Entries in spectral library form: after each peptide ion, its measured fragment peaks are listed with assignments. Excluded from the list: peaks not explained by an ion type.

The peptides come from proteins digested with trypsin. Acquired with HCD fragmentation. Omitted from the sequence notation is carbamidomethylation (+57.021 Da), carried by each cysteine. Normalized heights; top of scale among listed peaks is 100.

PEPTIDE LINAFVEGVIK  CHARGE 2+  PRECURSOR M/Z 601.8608
  147.113	12% [y1]
  158.092	9% [NA-CO internal]
  186.087	8% [NA internal]
  199.180	100% [a2]
  201.123	19% [VE-CO internal]
  219.113	2% [AF internal]
  227.175	29% [b2]
  228.133	8% [IN internal]
  229.118	8% [VE internal]
  247.144	2% [FV internal]
  260.196	13% [y2]
  286.139	10% [VEG internal]
  299.171	6% [INA internal]
  333.155	18% [NAF internal]
  341.218	19% [b3]
  359.265	3% [y3]
  385.209	7% [VEGV internal]
  412.256	7% [b4]
  416.286	22% [y4]
  432.226	3% [NAFV internal]
  433.210	7% [FVEG internal]
  527.316	2% [y5-H2O]
  545.327	25% [y5]
  644.397	31% [y6]
  791.465	34% [y7]
  862.503	23% [y8]
  959.522	7% [y9-NH3]
  960.533	8% [y9-NH3 isotope]
  976.544	68% [y9]
  1089.627	3% [y10]
  1090.632	3% [y10 isotope]
Estimated probability: 99%

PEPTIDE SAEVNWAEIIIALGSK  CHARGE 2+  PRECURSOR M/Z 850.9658
  147.113	8% [y1]
  159.077	70% [b2]
  159.091	8% [Imm-W]
  201.087	8% [AE internal]
  201.123	9% [EV-CO internal]
  211.108	3% [EV-H2O internal]
  214.119	8% [VN internal]
  229.119	7% [EV internal]
  260.125	3% [a3]
  273.134	9% [NW-CO internal]
  288.119	100% [b3]
  291.166	33% [y3]
  298.212	5% [IIA internal]
  300.158	3% [AEV internal]
  301.129	19% [NW internal]
  314.172	9% [AEI internal]
  325.151	8% [EVN-H2O internal]
  343.163	8% [EVN internal]
  356.220	5% [EII internal]
  359.193	8% [a4]
  372.168	6% [NWA internal]
  387.189	17% [b4]
  404.250	34% [y4]
  411.299	6% [IIIA internal]
  427.255	13% [AEII internal]
  475.288	56% [y5]
  484.204	17% [b5-NH3]
  500.249	7% [WAEI internal]
  588.372	34% [y6]
  670.286	12% [b6-NH3]
  687.312	11% [b6]
  701.456	32% [y7]
  741.325	6% [b7-NH3]
  814.538	29% [y8]
  842.452	7% [prec-NH3++]
  842.951	10% [prec-NH3++ isotope]
  870.370	3% [b8-NH3]
  943.581	46% [y9]
  996.612	5% [y10-H2O]
  1014.619	94% [y10]
  1200.700	45% [y11]
  1297.720	7% [y12-NH3]
  1314.742	49% [y12]
  1413.813	7% [y13]
  1414.811	9% [y13 isotope]
Estimated probability: 99%

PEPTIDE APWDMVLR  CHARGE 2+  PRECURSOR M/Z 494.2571
  141.102	26% [a2]
  158.092	2% [y1-NH3]
  159.092	22% [Imm-W]
  169.097	16% [b2]
  175.119	20% [y1]
  231.117	2% [MV internal]
  247.075	3% [DM internal]
  256.145	20% [PW-CO internal]
  271.177	6% [y2-NH3]
  284.139	15% [PW internal]
  288.203	6% [y2]
  302.114	5% [WD internal]
  346.142	2% [DMV internal]
  355.177	1% [b3]
  370.246	1% [y3-NH3]
  387.272	10% [y3]
  399.165	9% [PWD internal]
  401.701	8% [y6-NH3++]
  433.156	4% [WDM internal]
  458.739	31% [y7++]
  470.204	1% [b4]
  518.312	46% [y4]
  530.207	1% [PWDM internal]
  616.314	1% [y5-NH3]
  633.338	88% [y5]
  802.399	4% [y6-NH3]
  819.418	100% [y6]
  916.465	7% [y7]
Estimated probability: 99%

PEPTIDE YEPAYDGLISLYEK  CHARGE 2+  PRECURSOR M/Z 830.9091
  141.102	59% [PA-CO internal]
  147.113	23% [y1]
  169.097	95% [PA internal]
  199.179	8% [LI-CO internal]
  227.175	5% [LI internal]
  258.146	19% [y2-H2O]
  265.118	87% [a2]
  276.156	14% [y2]
  293.113	43% [b2]
  332.160	24% [PAY internal]
  439.219	35% [y3]
  447.187	46% [PAYD internal]
  552.304	20% [y4]
  617.291	25% [PAYDGL internal]
  639.335	65% [y5]
  684.857	61% [y12++]
  752.420	38% [y6]
  865.506	12% [y7]
  922.524	67% [y8]
  1037.550	68% [y9]
  1182.612	10% [y10-H2O]
  1200.615	100% [y10]
  1271.658	52% [y11]
  1368.698	64% [y12]
Estimated probability: 99%

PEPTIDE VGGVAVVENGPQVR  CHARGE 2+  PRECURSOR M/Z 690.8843
  157.097	7% [b2]
  171.113	6% [VA internal]
  175.119	6% [y1]
  214.118	47% [b3]
  228.134	5% [QV internal]
  270.181	4% [VAV internal]
  285.157	43% [GGVA internal]
  285.193	27% [a4]
  313.189	6% [b4]
  356.229	19% [a5]
  384.222	36% [b5]
  483.291	7% [b6]
  556.320	19% [y5]
  670.365	28% [y6]
  781.398	7% [y7-H2O]
  799.402	54% [y7]
  881.456	7% [y8-NH3]
  898.473	100% [y8]
  997.536	47% [y9]
  1068.578	65% [y10]
Estimated probability: 99%

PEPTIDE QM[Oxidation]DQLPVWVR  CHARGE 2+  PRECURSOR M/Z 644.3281
  159.091	4% [Imm-W]
  169.134	3% [PV-CO internal]
  175.119	14% [y1]
  197.128	4% [PV internal]
  216.098	3% [DQ-CO internal]
  244.093	13% [DQ internal]
  258.090	3% [b2-H2O]
  259.074	22% [b2-NH3]
  274.187	5% [y2]
  327.130	4% [b3-CH4SO]
  373.117	4% [b3-H2O]
  374.100	9% [b3-NH3]
  383.207	4% [PVW internal]
  391.128	21% [b3]
  443.241	5% [y3-NH3]
  460.266	15% [y3]
  501.178	3% [b4-H2O]
  502.161	17% [b4-NH3]
  559.336	5% [y4]
  615.248	5% [b5-NH3]
  635.324	25% [prec-H2O++]
  639.360	4% [y5-NH3]
  656.387	100% [y5]
  769.473	22% [y6]
  880.504	5% [y7-NH3]
  897.519	19% [y7]
  1012.558	29% [y8]
Estimated probability: 99%